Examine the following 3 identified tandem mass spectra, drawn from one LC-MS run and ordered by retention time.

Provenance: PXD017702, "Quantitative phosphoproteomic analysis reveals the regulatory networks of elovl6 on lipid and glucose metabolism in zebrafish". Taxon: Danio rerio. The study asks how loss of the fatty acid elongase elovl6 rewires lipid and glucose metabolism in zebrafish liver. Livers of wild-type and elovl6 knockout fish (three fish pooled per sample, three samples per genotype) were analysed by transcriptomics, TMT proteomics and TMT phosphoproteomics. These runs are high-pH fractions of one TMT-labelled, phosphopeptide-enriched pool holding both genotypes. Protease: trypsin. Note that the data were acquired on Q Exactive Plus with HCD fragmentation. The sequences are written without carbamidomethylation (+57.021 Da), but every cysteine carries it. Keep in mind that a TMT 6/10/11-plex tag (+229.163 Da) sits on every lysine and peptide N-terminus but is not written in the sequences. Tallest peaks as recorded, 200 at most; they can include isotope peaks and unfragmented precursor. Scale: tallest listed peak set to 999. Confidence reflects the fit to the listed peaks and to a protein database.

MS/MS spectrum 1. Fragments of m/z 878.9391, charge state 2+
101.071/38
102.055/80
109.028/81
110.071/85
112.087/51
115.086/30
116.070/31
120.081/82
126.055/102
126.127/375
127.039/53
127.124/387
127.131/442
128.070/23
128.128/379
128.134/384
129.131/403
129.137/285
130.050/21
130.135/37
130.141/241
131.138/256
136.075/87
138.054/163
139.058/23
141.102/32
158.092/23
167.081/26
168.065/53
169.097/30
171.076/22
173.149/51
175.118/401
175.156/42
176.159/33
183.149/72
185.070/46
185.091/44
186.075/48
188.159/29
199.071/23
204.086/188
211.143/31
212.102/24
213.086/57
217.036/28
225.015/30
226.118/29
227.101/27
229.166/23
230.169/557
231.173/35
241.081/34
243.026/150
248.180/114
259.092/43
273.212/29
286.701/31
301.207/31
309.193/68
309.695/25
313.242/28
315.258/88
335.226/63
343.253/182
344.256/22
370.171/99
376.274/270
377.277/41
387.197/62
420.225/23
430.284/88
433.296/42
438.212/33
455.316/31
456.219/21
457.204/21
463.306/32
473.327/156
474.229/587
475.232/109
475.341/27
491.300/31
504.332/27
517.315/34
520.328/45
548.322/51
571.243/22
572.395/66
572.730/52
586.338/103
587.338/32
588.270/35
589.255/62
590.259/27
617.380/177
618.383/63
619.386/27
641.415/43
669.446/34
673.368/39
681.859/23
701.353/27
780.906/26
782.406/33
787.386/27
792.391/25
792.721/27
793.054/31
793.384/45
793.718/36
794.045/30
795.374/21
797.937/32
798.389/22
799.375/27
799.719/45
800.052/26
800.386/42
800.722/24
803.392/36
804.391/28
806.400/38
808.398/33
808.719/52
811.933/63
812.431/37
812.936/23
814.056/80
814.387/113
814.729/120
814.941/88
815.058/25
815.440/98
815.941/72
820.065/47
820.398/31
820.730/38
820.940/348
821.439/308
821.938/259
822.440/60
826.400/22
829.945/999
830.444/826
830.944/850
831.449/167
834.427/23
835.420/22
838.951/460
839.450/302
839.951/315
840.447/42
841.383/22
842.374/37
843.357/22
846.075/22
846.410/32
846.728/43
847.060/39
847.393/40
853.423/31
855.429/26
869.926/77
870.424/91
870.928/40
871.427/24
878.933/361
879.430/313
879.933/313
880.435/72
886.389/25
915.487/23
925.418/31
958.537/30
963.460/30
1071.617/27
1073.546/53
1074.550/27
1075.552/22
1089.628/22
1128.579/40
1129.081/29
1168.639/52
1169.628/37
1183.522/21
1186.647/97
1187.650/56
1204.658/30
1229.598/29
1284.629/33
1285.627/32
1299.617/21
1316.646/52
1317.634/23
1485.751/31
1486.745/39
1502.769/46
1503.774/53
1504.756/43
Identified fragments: 175.12 [y1 +R], 387.20 [y3 +PD], 474.23 [y4 +S], 588.27 [y5 +N], 701.35 [y6 +L], 915.49 [y8 +TL], 1073.55 [y10 +SA], 343.25 [b1 +L], 430.28 [b2 +S], 517.32 [b3 +S], 842.37 [b6 +S(ph)SA], 158.09 [y1-NH3], 370.17 [y3-NH3], 456.22 [y4-H2O], 457.20 [y4-NH3], 571.24 [y5-NH3], 1229.60 [y12-H3PO4], 1316.65 [y13-H3PO4], 586.34 [b4-H3PO4], 673.37 [b5-H3PO4], 925.42 [b7-H2O], 958.54 [b8-H3PO4], 1071.62 [b9-H3PO4], 315.26 [a1], 814.39 [a6], 829.95 [prec-H3PO4^2+], 869.93 [prec-H2O^2+], 870.42 [prec-NH3^2+], 878.93 [prec^2+], 112.09 [imm. R-NH3], 230.17 [cleaved tag], 126.13 [tag reporter], 127.12 [tag reporter], 127.13 [tag reporter], 128.13 [tag reporter], 128.13 [tag reporter], 129.13 [tag reporter], 129.14 [tag reporter], 130.14 [tag reporter], 130.14 [tag reporter], 131.14 [tag reporter], 231.17 [cleaved tag isotope], 344.26 [b1 isotope], 475.23 [y4 isotope], 587.34 [b4-H3PO4 isotope], 830.44 [prec-H3PO4^2+ isotope], 830.94 [prec-H3PO4^2+ 2nd isotope], 831.45 [prec-H3PO4^2+ 3rd isotope], 870.93 [prec-NH3^2+ isotope], 871.43 [prec-NH3^2+ 2nd isotope], 879.43 [prec^2+ isotope], 879.93 [prec^2+ 2nd isotope], 880.44 [prec^2+ 3rd isotope], 1074.55 [y10 isotope], 1075.55 [y10 2nd isotope]
First choice: LSSS(ph)SATLLNSPDR, good, 95%
Modifications: phosphorylation on S4 | Monoisotopic mass: 1755.8607 Da | Precursor error: +1.7 ppm | Share of listed intensity explained: 55% | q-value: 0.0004 | Protein: Ensconsin isoform X1 (map7b, A0AB32TG86)

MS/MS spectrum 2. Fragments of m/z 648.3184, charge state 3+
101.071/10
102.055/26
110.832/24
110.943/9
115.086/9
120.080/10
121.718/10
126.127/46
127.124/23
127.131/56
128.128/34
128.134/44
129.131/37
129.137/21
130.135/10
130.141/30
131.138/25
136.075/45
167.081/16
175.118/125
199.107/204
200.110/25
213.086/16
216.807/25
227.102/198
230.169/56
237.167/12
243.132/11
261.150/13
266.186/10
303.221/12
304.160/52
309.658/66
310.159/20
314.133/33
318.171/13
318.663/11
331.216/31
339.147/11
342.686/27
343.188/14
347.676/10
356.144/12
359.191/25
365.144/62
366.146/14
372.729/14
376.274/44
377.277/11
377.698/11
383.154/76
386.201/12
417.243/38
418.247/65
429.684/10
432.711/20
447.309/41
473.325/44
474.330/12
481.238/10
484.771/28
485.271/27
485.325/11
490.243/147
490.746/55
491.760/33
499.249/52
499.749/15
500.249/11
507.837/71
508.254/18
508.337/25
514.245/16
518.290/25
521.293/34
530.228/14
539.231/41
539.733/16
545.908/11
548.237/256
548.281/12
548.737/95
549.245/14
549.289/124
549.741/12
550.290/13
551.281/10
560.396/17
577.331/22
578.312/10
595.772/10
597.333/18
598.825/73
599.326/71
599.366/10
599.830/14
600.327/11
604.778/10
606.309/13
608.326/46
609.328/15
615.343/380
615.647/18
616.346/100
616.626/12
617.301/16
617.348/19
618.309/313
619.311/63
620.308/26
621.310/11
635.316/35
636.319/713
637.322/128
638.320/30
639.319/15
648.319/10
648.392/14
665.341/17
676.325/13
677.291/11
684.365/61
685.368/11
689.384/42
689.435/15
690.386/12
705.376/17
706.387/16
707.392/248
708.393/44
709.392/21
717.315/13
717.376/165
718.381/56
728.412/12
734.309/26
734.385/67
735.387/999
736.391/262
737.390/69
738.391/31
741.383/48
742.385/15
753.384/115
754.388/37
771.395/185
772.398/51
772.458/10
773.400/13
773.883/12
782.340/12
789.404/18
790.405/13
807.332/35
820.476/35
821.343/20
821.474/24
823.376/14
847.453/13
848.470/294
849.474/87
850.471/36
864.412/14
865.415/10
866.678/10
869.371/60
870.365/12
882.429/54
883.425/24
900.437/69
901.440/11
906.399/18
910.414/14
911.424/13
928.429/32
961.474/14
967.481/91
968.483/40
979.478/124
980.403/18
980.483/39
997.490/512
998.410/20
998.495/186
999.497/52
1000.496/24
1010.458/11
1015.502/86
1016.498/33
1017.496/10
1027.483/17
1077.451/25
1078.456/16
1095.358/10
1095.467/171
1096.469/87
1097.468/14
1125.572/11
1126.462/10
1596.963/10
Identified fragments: 175.12 [y1 +R], 304.16 [y2 +E], 417.24 [y3 +L], 518.29 [y4 +T], 615.34 [y5 +P], 782.34 [y6 +S(ph)], 869.37 [y7 +S], 998.41 [y8 +E], 1095.47 [y9 +P], 548.24 [y9^2+], 604.78 [y10^2+ +I], 331.22 [b1 +T], 418.25 [b2 +S], 549.29 [b3 +M], 636.32 [b4 +S], 735.39 [b5 +V], 848.47 [b6 +I], 597.33 [y5-H2O], 684.37 [y6-H3PO4], 342.69 [y6-H3PO4^2+], 771.40 [y7-H3PO4], 386.20 [y7-H3PO4^2+], 900.44 [y8-H3PO4], 980.40 [y8-H2O], 997.49 [y9-H3PO4], 1077.45 [y9-H2O], 499.25 [y9-H3PO4^2+], 539.23 [y9-H2O^2+], 595.77 [y10-H2O^2+], 618.31 [b4-H2O], 717.38 [b5-H2O], 303.22 [a1], 521.29 [a3], 608.33 [a4], 707.39 [a5], 820.48 [a6], 648.32 [prec^3+], 199.11 [int(PT)], 227.10 [int(PE)], 243.13 [int(LE)], 314.13 [int(PES)], 102.06 [imm. E], 230.17 [cleaved tag], 126.13 [tag reporter], 127.12 [tag reporter], 127.13 [tag reporter], 128.13 [tag reporter], 128.13 [tag reporter], 129.13 [tag reporter], 129.14 [tag reporter], 130.14 [tag reporter], 130.14 [tag reporter], 131.14 [tag reporter], 200.11 [int(PT) isotope], 343.19 [y6-H3PO4^2+ isotope], 499.75 [y9-H3PO4^2+ isotope], 500.25 [y9-H3PO4^2+ 2nd isotope], 539.73 [y9-H2O^2+ isotope], 548.74 [y9^2+ isotope], 550.29 [b3 isotope], 609.33 [a4 isotope], 616.35 [y5 isotope], 617.35 [y5 2nd isotope], 619.31 [b4-H2O isotope], 637.32 [b4 isotope], 638.32 [b4 2nd isotope], 639.32 [b4 3rd isotope], 685.37 [y6-H3PO4 isotope], 708.39 [a5 isotope], 709.39 [a5 2nd isotope], 718.38 [b5-H2O isotope], 736.39 [b5 isotope], 737.39 [b5 2nd isotope], 738.39 [b5 3rd isotope], 772.40 [y7-H3PO4 isotope], 773.40 [y7-H3PO4 2nd isotope], 821.47 [a6 isotope], 849.47 [b6 isotope], 850.47 [b6 2nd isotope], 901.44 [y8-H3PO4 isotope], 998.50 [y9-H3PO4 isotope], 999.50 [y9-H3PO4 2nd isotope], 1000.50 [y9-H3PO4 3rd isotope], 1078.46 [y9-H2O isotope], 1096.47 [y9 isotope], 1097.47 [y9 2nd isotope]
First choice: TSMSVIPESS(ph)PTLER, firm, 99%
Modifications: phosphorylation on S10 | Monoisotopic mass: 1941.9321 Da | Precursor error: +0.6 ppm | Share of listed intensity explained: 73% | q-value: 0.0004 | Protein: BAR/IMD domain-containing adapter protein 2-like 1 (baiap2l1a, E7F8C7)

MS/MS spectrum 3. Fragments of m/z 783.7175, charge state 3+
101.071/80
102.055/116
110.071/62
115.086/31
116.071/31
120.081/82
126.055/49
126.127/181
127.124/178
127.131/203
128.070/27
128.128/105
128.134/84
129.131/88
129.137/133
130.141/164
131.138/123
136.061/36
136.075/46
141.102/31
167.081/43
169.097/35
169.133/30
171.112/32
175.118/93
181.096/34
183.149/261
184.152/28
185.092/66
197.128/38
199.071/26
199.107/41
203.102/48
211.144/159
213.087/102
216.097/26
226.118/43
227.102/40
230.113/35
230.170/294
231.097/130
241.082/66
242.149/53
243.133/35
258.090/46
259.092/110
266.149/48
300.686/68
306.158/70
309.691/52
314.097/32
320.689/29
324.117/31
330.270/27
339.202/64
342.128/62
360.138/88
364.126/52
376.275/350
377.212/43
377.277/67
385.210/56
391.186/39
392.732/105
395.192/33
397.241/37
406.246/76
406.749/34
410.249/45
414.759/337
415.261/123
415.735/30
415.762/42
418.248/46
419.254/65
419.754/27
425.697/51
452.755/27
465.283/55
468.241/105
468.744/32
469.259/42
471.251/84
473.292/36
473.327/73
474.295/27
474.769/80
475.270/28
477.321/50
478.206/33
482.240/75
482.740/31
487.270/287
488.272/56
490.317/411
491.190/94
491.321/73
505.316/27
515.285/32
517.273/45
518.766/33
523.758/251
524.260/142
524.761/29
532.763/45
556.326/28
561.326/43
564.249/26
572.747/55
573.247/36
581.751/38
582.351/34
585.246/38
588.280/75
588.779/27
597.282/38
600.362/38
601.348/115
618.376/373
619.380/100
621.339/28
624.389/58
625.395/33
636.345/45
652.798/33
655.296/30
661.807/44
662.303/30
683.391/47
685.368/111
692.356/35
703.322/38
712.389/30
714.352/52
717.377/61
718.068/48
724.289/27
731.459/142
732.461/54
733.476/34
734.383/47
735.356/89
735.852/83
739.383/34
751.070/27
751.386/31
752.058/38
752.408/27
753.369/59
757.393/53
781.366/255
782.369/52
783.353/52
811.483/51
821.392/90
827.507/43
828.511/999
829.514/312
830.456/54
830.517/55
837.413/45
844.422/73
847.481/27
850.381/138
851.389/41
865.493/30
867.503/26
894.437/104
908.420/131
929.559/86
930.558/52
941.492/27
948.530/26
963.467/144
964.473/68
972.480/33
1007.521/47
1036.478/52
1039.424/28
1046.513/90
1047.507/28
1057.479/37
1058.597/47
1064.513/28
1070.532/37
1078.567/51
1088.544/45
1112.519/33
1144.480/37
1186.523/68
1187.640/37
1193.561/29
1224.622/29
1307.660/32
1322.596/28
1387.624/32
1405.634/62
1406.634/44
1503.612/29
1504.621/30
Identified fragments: 376.28 [y1 +K], 490.32 [y2 +N], 618.38 [y3 +Q], 309.69 [y3^2+], 731.46 [y4 +L], 828.51 [y5 +P], 414.76 [y5^2+], 929.56 [y6 +T], 465.28 [y6^2+], 1058.60 [y7 +E], 1187.64 [y8 +E], 418.25 [b2 +ST], 585.25 [b3 +S(ph)], 781.37 [b5 +PV], 473.29 [y2-NH3], 600.36 [y3-H2O], 601.35 [y3-NH3], 811.48 [y5-NH3], 406.25 [y5-NH3^2+], 487.27 [b3-H3PO4], 683.39 [b5-H3PO4], 850.38 [b6-H3PO4], 963.47 [b7-H3PO4], 1064.51 [b8-H3PO4], 1144.48 [b8-H2O], 1193.56 [b9-H3PO4], 1322.60 [b10-H3PO4], 1503.61 [b11-H2O], 753.37 [a5], 169.13 [int(PV-CO)], 171.11 [int(TP-CO)], 181.10 [int(TP-H2O)], 183.15 [int(PL-CO)], 197.13 [int(PV)], 199.11 [int(TP)], 203.10 [int(TE-CO)], 211.14 [int(PL)], 213.09 [int(TE-H2O)], 231.10 [int(TE)], 241.08 [int(EE-H2O)], 242.15 [int(LQ)], 259.09 [int(EE)], 339.20 [int(PLQ)], 342.13 [int(TEE-H2O)], 360.14 [int(TEE)], 364.13 [int(S(ph)PV)], 101.07 [imm. Q], 102.06 [imm. E], 230.17 [cleaved tag], 126.13 [tag reporter], 127.12 [tag reporter], 127.13 [tag reporter], 128.13 [tag reporter], 128.13 [tag reporter], 129.13 [tag reporter], 129.14 [tag reporter], 130.14 [tag reporter], 131.14 [tag reporter], 184.15 [int(PL-CO) isotope], 377.28 [y1 isotope], 406.75 [y5-NH3^2+ isotope], 415.26 [y5^2+ isotope], 415.76 [y5^2+ 2nd isotope], 488.27 [b3-H3PO4 isotope], 491.32 [y2 isotope], 619.38 [y3 isotope], 732.46 [y4 isotope], 782.37 [b5 isotope], 829.51 [y5 isotope], 830.52 [y5 2nd isotope], 851.39 [b6-H3PO4 isotope], 930.56 [y6 isotope], 964.47 [b7-H3PO4 isotope], 1504.62 [b11-H2O isotope]
First choice: STS(ph)PVS(ph)LTEETPLQNK, firm, 98%
Modifications: phosphorylation on S3 and phosphorylation on S6 | Monoisotopic mass: 2348.1319 Da | Precursor error: -0.5 ppm | Share of listed intensity explained: 59% | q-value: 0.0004 | Protein: Uncharacterized protein isoform X1 (LOC568664, A0AC58IGN8)